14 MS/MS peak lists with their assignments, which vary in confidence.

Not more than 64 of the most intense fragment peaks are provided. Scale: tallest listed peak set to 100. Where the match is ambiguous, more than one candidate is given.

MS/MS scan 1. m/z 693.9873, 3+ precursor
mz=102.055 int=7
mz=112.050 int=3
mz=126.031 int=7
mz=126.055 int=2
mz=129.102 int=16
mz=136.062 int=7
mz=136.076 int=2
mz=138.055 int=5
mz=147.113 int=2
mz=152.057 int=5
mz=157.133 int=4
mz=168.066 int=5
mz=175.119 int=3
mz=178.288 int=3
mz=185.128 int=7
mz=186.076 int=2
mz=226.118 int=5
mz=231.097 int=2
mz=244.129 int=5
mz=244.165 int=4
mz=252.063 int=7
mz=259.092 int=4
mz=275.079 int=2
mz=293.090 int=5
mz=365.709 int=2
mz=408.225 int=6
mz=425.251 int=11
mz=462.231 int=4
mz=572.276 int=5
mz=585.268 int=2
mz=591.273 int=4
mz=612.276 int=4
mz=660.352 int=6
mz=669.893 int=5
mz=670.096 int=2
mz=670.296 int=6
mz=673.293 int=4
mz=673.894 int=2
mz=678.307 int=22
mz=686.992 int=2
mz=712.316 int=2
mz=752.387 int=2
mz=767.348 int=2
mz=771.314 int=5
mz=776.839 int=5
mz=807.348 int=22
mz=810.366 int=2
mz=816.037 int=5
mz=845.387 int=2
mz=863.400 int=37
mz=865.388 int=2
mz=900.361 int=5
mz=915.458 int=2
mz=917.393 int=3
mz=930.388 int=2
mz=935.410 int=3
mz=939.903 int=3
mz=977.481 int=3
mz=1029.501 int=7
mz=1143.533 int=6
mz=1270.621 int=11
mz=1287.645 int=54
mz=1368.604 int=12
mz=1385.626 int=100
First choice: IALTHESYNNQESENNSK via the M+2 peak
Estimated probability: 99%
Backbone bonds with an ion: 10 of 17 | Organism: Exaiptasia diaphana | Precursor neutral mass: 2078.940 Da (M+2 peak) | Residues the ladder does not order: I1-A2, L3-S7, N15-S17
Labelled peaks: 102.055 = E immonium; 129.102 = y1-H2O; 136.076 = Y immonium; 147.113 = y1; 157.133 = a2; 185.128 = b2; 462.231 = y4; 572.276 = b10²⁺; 591.273 = y5; 678.307 = y6; 752.387 = b7; 807.348 = y7; 915.458 = b8; 917.393 = y8-H2O; 935.410 = y8; 1029.501 = b9; 1143.533 = b10

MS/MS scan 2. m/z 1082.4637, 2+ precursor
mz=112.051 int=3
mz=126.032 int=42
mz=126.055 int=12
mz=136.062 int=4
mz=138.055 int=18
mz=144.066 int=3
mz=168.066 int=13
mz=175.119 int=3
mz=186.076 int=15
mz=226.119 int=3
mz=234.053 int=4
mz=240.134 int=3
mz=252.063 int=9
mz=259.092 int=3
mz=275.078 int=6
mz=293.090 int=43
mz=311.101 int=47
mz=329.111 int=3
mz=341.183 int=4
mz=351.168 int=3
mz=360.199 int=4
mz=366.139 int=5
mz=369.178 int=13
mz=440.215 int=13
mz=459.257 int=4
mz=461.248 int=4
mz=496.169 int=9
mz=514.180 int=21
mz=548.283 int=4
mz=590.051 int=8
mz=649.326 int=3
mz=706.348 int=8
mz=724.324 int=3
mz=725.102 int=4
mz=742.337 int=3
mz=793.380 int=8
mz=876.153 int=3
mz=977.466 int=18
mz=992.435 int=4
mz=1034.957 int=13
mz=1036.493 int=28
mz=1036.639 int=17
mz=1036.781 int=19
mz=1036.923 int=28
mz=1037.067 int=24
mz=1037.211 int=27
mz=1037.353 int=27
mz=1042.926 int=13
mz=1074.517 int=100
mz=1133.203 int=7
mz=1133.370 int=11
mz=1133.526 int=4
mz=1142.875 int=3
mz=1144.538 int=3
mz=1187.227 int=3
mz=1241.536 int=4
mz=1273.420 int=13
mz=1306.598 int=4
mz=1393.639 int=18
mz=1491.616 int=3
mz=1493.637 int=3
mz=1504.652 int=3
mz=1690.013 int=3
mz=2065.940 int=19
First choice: EASVASQSYS[Phospho]PPSSGTSTGQR
Estimated probability: 95%
Backbone bonds with an ion: 10 of 20 | Organism: Exaiptasia diaphana | Precursor neutral mass: 2162.913 Da | Residues the ladder does not order: E1-Q7, S8-S10, P12-S13, G19-Q20
Labelled peaks: 175.119 = y1; 360.199 = y3; 369.178 = b4-H2O; 440.215 = b5-H2O; 461.248 = y4; 548.283 = y5; 649.326 = y6; 706.348 = y7; 742.337 = b8-H2O; 793.380 = y8; 977.466 = y10; 992.435 = b10-H3PO4; 1074.517 = y11; 1306.598 = y13-H3PO4; 1393.639 = y14-H3PO4; 1491.616 = y14

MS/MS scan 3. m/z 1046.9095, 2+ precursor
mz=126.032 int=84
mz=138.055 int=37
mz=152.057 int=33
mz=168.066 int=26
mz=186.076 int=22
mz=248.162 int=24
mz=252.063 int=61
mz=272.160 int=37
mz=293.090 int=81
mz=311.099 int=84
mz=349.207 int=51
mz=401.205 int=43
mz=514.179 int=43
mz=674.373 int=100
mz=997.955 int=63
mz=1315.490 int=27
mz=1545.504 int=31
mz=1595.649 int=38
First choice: TGLEFDDDDDS[Phospho]EPEVTTK
Estimated probability: 90%
Backbone bonds with an ion: 6 of 17 | Organism: Exaiptasia diaphana | Precursor neutral mass: 2091.804 Da | Residues the ladder does not order: T1-L3, F5-D7, D8-E12, P13-V15, T17-K18
Labelled peaks: 248.162 = y2; 272.160 = b3; 349.207 = y3; 401.205 = b4; 674.373 = y6; 1315.490 = y11

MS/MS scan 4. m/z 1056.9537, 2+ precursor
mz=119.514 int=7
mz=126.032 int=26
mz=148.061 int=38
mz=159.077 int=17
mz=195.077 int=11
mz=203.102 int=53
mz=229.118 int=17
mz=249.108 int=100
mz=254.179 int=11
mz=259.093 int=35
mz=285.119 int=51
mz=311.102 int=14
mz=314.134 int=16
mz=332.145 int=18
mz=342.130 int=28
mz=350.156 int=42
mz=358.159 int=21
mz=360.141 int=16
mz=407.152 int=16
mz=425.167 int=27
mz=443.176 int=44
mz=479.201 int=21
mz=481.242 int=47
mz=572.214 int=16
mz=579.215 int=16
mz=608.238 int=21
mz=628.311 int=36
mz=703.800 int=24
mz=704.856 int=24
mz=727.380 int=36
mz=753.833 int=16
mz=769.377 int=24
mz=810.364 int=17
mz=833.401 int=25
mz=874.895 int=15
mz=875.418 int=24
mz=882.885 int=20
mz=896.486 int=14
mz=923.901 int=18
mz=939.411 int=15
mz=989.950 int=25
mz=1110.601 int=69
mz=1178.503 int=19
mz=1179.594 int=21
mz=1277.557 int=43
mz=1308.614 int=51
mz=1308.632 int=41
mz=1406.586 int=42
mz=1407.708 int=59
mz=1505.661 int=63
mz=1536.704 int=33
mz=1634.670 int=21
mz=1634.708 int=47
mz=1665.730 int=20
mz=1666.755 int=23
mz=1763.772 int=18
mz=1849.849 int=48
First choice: SAGS[Phospho]PVFVSHEVEVEETTE
Estimated probability: 95%
Backbone bonds with an ion: 10 of 18 | Organism: Exaiptasia diaphana | Precursor neutral mass: 2111.893 Da | Residues the ladder does not order: S1-A2, G3-V6, F7-E11
Labelled peaks: 148.061 = y1; 159.077 = b2; 203.102 = internal TT; 229.118 = internal EV; 249.108 = y2; 259.093 = internal EE; 285.119 = b4-H3PO4; 332.145 = y3-H2O; 342.130 = internal EET-H2O; 350.156 = y3; 358.159 = internal EVE; 360.141 = internal EET; 479.201 = y4; 481.242 = b6-H3PO4; 579.215 = b6; 608.238 = y5; 628.311 = b7-H3PO4; 703.800 = b13²⁺; 727.380 = b8-H3PO4; 833.401 = b16-H3PO4²⁺; 923.901 = b17-H2O²⁺; 1178.503 = b11; 1179.594 = b12-H3PO4; 1277.557 = b12; 1308.614 = b13-H3PO4; 1406.586 = b13; 1407.708 = b14-H3PO4; 1505.661 = b14; 1536.704 = b15-H3PO4; 1634.708 = b15; 1763.772 = b16

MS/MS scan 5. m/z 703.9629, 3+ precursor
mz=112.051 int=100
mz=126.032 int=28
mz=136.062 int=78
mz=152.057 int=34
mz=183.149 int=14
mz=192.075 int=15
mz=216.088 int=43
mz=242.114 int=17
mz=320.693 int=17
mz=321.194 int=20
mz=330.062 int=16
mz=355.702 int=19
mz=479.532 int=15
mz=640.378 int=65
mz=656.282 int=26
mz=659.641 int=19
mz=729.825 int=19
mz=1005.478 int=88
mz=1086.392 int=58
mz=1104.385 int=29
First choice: ETTGEHS[Phospho]PANPTS[Phospho]PPAISR via the M+1 peak
Estimated probability: 35%
Next best: ET[Phospho]TGEHSPANPTS[Phospho]PPAISR via the M+1 peak 5%; ETT[Phospho]GEHSPANPTS[Phospho]PPAISR via the M+1 peak 5%
Precursor neutral mass: 2108.867 Da (M+1 peak)
Labelled peaks under the best match: 320.693 = y6²⁺; 321.194 = y6²⁺ M+1; 640.378 = y6; 1005.478 = y9; 1086.392 = b10-H2O; 1104.385 = b10

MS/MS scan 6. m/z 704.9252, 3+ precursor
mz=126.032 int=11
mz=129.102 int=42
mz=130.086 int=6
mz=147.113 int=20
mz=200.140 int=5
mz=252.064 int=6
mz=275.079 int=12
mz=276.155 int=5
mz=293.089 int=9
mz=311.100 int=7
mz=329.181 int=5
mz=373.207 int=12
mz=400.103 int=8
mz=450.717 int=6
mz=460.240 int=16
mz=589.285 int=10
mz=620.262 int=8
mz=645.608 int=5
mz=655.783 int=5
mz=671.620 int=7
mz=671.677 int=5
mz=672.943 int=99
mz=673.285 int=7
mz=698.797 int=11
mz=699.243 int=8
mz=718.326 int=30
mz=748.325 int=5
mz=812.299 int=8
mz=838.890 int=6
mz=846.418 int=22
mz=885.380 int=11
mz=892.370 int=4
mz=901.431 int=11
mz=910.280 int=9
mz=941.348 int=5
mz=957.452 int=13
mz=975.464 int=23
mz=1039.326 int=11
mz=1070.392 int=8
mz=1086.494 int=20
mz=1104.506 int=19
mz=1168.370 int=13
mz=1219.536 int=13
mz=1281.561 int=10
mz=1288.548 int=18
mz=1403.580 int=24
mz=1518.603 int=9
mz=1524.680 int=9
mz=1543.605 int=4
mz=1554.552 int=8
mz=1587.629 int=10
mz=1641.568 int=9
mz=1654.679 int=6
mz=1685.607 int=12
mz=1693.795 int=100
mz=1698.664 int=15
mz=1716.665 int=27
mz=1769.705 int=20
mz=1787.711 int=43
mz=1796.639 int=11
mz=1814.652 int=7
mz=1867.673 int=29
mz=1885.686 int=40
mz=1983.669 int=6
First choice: KAES[Phospho]DDS[Phospho]DEEKEESPEK via the M+1 peak
Estimated probability: 99%
Backbone bonds with an ion: 13 of 16 | Organism: Exaiptasia diaphana | Precursor neutral mass: 2111.754 Da (M+1 peak) | Residues the ladder does not order: S4-S7
Labelled peaks: 129.102 = y1-H2O; 130.086 = y1-NH3; 147.113 = y1; 200.140 = b2; 276.155 = y2; 329.181 = b3; 373.207 = y3; 460.240 = y4; 589.285 = y5; 718.326 = y6; 846.418 = y7; 910.280 = b8-H3PO4; 957.452 = y8-H2O; 975.464 = y8; 1039.326 = b9-H3PO4; 1086.494 = y9-H2O; 1104.506 = y9; 1168.370 = b10-H3PO4; 1219.536 = y10; 1288.548 = y11-H3PO4; 1403.580 = y12-H3PO4; 1518.603 = y13-H3PO4; 1554.552 = b13-H3PO4; 1641.568 = b14-H3PO4; 1685.607 = y14-H3PO4; 1814.652 = y15-H3PO4; 1867.673 = b16-H3PO4; 1885.686 = y16-H3PO4; 1983.669 = y16

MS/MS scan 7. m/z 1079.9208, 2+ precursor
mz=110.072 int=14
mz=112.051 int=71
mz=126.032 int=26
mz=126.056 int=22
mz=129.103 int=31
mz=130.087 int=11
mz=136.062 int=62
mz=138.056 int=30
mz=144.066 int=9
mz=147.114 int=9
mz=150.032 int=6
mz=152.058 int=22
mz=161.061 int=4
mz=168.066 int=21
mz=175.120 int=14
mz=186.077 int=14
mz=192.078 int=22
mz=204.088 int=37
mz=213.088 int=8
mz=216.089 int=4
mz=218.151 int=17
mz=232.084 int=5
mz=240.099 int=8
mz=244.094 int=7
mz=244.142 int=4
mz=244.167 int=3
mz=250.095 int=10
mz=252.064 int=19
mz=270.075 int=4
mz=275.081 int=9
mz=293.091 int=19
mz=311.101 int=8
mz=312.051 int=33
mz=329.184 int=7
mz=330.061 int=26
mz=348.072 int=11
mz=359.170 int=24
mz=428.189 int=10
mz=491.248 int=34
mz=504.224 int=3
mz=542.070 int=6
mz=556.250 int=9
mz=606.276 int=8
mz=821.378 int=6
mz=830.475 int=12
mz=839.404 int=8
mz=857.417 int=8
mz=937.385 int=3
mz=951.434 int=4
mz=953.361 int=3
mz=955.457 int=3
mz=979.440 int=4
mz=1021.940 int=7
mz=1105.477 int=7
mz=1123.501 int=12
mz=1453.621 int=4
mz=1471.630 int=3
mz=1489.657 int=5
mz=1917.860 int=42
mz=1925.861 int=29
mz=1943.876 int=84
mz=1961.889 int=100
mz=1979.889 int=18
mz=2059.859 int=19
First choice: RSDS[Phospho]QTS[Phospho]IGSTGSQDGSEAK via the M+1 peak
Estimated probability: 35%
Next best: RSDS[Phospho]QTSIGS[Phospho]TGSQDGSEAK via the M+1 peak 30%; RSDS[Phospho]QT[Phospho]SIGSTGSQDGSEAK via the M+1 peak 15%
Precursor neutral mass: 2157.827 Da (M+1 peak)
Labelled peaks under the best match: 129.103 = y1-H2O; 130.087 = y1-NH3; 147.114 = y1; 218.151 = y2; 244.142 = b2; 329.184 = y3-H2O; 359.170 = b3; 428.189 = b4-H3PO4; 491.248 = y5; 556.250 = b5-H3PO4; 606.276 = y6; 937.385 = b8-H3PO4; 979.440 = y10; 1105.477 = y12-H2O; 1123.501 = y12

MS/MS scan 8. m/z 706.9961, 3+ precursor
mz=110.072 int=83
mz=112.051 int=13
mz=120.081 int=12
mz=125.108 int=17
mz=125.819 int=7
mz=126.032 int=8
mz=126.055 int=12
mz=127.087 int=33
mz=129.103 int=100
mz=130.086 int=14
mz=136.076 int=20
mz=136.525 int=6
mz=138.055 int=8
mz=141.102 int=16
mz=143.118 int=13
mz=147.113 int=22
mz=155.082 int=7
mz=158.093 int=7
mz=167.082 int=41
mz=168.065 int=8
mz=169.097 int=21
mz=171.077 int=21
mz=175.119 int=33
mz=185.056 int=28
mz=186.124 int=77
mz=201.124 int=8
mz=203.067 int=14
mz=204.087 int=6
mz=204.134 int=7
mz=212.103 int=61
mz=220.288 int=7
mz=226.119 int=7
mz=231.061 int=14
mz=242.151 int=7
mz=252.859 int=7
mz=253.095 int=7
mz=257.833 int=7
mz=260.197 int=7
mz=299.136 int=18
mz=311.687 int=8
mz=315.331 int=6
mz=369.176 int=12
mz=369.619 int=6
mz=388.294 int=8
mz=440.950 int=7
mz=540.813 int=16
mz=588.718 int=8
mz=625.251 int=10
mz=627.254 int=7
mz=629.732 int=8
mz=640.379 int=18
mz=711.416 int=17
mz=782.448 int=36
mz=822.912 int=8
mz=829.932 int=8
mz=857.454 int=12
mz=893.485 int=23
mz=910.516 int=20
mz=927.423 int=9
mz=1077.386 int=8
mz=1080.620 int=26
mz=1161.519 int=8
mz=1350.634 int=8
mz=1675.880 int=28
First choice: DDPNSTS[Phospho]LEGLQAAHDKIK
Estimated probability: 50%
Next best: DDPNS[Phospho]TSLEGLQAAHDKIK 30%; DDPNST[Phospho]SLEGLQAAHDKIK 15%
Organism: Exaiptasia diaphana | Precursor neutral mass: 2117.966 Da
Labelled peaks under the best match: 110.072 = H immonium; 129.103 = y1-H2O; 130.086 = y1-NH3; 147.113 = y1; 203.067 = a2; 231.061 = b2; 260.197 = y2; 299.136 = internal PNS; 311.687 = y5-H2O²⁺; 388.294 = y3; 540.813 = y10²⁺; 640.379 = y5; 711.416 = y6; 782.448 = y7; 893.485 = y8-NH3; 910.516 = y8; 1080.620 = y10

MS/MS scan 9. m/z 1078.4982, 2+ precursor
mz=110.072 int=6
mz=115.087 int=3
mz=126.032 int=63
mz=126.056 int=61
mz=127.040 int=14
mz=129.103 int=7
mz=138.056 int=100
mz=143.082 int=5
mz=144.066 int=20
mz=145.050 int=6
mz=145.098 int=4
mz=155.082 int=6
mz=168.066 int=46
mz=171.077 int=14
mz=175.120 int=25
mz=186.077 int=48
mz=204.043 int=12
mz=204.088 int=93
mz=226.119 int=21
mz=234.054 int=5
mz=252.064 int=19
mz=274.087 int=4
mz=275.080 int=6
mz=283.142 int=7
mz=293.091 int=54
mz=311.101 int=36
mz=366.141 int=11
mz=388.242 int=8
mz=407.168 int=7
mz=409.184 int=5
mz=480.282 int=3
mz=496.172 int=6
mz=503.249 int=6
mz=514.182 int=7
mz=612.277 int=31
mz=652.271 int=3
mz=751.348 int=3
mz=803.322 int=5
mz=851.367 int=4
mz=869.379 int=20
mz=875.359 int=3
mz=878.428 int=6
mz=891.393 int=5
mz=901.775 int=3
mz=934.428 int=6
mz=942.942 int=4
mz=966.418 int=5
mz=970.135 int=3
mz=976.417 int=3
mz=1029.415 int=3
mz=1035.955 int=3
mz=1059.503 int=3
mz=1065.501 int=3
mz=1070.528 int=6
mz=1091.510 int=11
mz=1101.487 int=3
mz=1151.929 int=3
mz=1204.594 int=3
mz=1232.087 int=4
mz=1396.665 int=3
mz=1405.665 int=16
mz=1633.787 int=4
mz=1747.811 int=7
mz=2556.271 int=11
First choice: N[Deamidated]GVHNEVSNLSLNETSNGNR
Estimated probability: 80%
Precursor neutral mass: 2154.982 Da
Labelled peaks: 110.072 = H immonium; 175.120 = y1; 409.184 = b4; 652.271 = b6; 751.348 = b7; 891.393 = y8; 934.428 = b18²⁺; 942.942 = y17²⁺; 1065.501 = b10; 1091.510 = y10; 1204.594 = y11; 1405.665 = y13; 1633.787 = y15; 1747.811 = y16

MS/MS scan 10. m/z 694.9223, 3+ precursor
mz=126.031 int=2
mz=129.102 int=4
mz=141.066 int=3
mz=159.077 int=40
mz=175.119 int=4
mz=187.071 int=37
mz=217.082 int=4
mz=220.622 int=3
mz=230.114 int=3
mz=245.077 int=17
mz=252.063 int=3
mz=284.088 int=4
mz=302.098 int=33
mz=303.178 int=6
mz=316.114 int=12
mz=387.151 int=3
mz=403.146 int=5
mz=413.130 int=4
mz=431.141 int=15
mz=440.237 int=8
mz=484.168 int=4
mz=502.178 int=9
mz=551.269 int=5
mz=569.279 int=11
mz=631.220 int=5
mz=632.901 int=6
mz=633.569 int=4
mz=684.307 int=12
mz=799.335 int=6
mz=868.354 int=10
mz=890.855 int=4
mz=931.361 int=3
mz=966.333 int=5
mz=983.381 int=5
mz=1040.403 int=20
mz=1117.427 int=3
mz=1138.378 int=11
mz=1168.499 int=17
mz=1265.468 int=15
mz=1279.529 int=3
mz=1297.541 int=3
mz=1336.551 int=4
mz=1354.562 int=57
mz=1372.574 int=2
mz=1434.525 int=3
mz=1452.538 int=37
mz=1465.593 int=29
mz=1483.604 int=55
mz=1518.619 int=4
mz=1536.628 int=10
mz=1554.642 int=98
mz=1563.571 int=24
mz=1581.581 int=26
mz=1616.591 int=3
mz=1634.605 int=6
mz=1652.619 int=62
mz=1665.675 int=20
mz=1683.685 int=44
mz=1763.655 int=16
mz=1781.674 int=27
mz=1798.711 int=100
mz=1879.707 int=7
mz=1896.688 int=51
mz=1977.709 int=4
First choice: DADEAEGEKGDS[Phospho]DDEHQR
Estimated probability: 99%
Backbone bonds with an ion: 13 of 17 | Organism: Exaiptasia diaphana | Precursor neutral mass: 2081.745 Da | Residues the ladder does not order: D1-A2, G7-K9, G10-D11
Labelled peaks: 159.077 = a2; 175.119 = y1; 187.071 = b2; 217.082 = internal DE-CO; 220.622 = y3²⁺; 245.077 = internal DE; 284.088 = b3-H2O; 302.098 = b3; 303.178 = y2; 316.114 = internal ADE; 387.151 = internal ADEA; 403.146 = a4; 413.130 = b4-H2O; 431.141 = b4; 440.237 = y3; 484.168 = b5-H2O; 502.178 = b5; 551.269 = y4-H2O; 569.279 = y4; 631.220 = b6; 632.901 = y16³⁺; 684.307 = y5; 799.335 = y6; 868.354 = y7-H3PO4; 966.333 = y7; 983.381 = y8-H3PO4; 1040.403 = y9-H3PO4; 1117.427 = b11; 1138.378 = y9; 1168.499 = y10-H3PO4; 1297.541 = y11-H3PO4; 1354.562 = y12-H3PO4; 1434.525 = y12-H2O; 1452.538 = y12; 1483.604 = y13-H3PO4; 1554.642 = y14-H3PO4; 1563.571 = y13-H2O; 1581.581 = y13; 1634.605 = y14-H2O; 1652.619 = y14; 1683.685 = y15-H3PO4; 1763.655 = y15-H2O; 1781.674 = y15; 1798.711 = y16-H3PO4; 1896.688 = y16

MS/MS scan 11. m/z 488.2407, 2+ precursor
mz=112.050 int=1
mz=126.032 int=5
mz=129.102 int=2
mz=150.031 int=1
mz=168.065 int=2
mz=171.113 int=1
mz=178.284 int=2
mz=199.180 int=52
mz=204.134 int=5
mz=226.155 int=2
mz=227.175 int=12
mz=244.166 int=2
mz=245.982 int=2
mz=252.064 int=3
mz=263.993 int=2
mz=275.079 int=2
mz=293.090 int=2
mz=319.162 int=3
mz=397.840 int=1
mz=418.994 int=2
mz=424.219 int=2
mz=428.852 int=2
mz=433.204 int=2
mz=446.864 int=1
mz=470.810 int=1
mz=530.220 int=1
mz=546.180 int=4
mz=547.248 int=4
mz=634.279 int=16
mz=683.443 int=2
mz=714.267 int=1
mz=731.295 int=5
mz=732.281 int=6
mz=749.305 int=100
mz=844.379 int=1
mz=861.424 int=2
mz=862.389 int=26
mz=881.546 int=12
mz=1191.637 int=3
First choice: IIDSNNN[Deamidated]GK
Estimated probability: 98%
Backbone bonds with an ion: 7 of 8 | Organism: Exaiptasia diaphana | Precursor neutral mass: 974.467 Da | Residues the ladder does not order: G8-K9
Labelled peaks: 129.102 = y1-H2O; 199.180 = a2; 204.134 = y2; 227.175 = b2; 319.162 = y3; 433.204 = y4; 530.220 = y5-NH3; 547.248 = y5; 634.279 = y6; 731.295 = y7-H2O; 732.281 = y7-NH3; 749.305 = y7; 844.379 = y8-H2O; 862.389 = y8

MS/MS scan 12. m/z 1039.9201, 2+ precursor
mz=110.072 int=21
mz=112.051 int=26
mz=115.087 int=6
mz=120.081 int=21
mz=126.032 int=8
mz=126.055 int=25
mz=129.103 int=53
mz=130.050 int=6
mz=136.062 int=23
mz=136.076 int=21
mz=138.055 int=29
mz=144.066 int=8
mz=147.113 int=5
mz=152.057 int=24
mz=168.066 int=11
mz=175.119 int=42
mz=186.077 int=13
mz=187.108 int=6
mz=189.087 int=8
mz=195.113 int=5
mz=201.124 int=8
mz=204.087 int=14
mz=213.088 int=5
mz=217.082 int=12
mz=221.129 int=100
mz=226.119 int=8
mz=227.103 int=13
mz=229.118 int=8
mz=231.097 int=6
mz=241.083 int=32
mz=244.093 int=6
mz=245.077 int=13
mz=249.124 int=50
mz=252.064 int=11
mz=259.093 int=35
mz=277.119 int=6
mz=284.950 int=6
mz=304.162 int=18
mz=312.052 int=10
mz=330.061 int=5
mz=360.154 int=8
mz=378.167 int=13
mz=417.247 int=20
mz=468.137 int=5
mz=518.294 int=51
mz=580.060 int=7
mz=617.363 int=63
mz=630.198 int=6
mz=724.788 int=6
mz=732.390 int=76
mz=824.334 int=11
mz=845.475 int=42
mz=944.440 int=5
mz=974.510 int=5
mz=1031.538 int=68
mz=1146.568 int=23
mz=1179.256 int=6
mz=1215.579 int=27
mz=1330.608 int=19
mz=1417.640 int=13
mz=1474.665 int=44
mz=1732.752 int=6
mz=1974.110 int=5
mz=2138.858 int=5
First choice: TFEEGSDS[Phospho]DGEIDVTIER
Estimated probability: 90%
Backbone bonds with an ion: 12 of 17 | Organism: Exaiptasia diaphana | Precursor neutral mass: 2077.826 Da | Residues the ladder does not order: T1-F2, E4-S8
Labelled peaks: 120.081 = F immonium; 175.119 = y1; 201.124 = internal VT; 221.129 = a2; 229.118 = internal ID; 231.097 = internal EE-CO; 241.083 = internal EE-H2O; 249.124 = b2; 259.093 = internal EE; 277.119 = internal FE; 304.162 = y2; 360.154 = b3-H2O; 378.167 = b3; 417.247 = y3; 518.294 = y4; 617.363 = y5; 732.390 = y6; 845.475 = y7; 974.510 = y8; 1031.538 = y9; 1146.568 = y10; 1215.579 = y11-H3PO4; 1330.608 = y12-H3PO4; 1417.640 = y13-H3PO4; 1474.665 = y14-H3PO4; 1732.752 = y16-H3PO4

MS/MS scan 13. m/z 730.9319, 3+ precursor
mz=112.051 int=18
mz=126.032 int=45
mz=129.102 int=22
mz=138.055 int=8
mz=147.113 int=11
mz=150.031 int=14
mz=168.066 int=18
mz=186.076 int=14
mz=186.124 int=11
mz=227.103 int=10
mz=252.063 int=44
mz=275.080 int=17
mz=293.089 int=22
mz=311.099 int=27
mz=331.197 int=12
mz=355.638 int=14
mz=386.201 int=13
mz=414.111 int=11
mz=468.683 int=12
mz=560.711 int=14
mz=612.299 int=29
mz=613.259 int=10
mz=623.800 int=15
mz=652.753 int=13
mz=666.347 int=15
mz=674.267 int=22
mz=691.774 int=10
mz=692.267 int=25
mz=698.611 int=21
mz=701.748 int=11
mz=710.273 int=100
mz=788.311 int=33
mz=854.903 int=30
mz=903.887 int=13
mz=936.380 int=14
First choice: KDEDGEGGPSDS[Phospho]PEPDS[Phospho]PSK via the M+1 peak
Estimated probability: 75%
Next best: KDEDGEGGPS[Phospho]DSPEPDS[Phospho]PSK via the M+1 peak 10%
Organism: Exaiptasia diaphana | Precursor neutral mass: 2189.774 Da (M+1 peak)
Labelled peaks under the best match: 129.102 = y1-H2O; 147.113 = y1; 227.103 = b2-NH3; 331.197 = y3; 355.638 = y6²⁺; 468.683 = y8²⁺; 560.711 = y10-H3PO4²⁺; 612.299 = y6-H3PO4; 652.753 = y12-H3PO4²⁺; 674.267 = b6; 691.774 = b14-H3PO4²⁺; 692.267 = y6-H2O; 701.748 = y12²⁺; 710.273 = y6; 788.311 = b8; 936.380 = y8

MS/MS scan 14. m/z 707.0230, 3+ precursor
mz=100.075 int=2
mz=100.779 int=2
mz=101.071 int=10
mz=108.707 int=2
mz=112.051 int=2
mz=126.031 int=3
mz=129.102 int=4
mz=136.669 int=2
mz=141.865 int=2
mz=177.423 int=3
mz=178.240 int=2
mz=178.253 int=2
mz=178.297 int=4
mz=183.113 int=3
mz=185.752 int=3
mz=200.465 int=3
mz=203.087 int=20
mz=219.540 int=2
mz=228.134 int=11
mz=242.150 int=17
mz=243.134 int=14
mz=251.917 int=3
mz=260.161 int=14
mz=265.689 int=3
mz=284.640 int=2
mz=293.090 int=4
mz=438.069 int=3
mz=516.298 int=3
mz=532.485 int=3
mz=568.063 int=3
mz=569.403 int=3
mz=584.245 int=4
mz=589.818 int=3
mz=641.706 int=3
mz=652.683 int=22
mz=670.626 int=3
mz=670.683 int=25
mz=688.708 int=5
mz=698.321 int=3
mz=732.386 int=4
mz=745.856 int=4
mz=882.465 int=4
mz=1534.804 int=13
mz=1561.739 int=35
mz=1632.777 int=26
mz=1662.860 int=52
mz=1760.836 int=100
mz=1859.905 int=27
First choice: KIST[Phospho]PSNNTRPVDAAQVQL
Estimated probability: 35%
Next best: KIS[Phospho]TPSNNTRPVDAAQVQL 25%; KISTPS[Phospho]NNTRPVDAAQVQL 20%; KISTPSNNT[Phospho]RPVDAAQVQL 10%
Organism: Exaiptasia diaphana | Precursor neutral mass: 2118.047 Da
Labelled peaks under the best match: 101.071 = Q immonium; 228.134 = internal QV; 242.150 = y2-H2O; 243.134 = y2-NH3; 260.161 = y2; 589.818 = b11-H3PO4²⁺; 732.386 = b14-H3PO4²⁺; 745.856 = b13²⁺; 1534.804 = b15-H3PO4; 1561.739 = b14; 1632.777 = b15; 1662.860 = b16-H3PO4; 1760.836 = b16; 1859.905 = b17

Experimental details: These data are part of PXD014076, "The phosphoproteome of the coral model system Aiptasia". Sample from Exaiptasia diaphana. Enzyme: trypsin. Processing: isotope clusters collapsed and converted to charge 1; other peaks left as measured.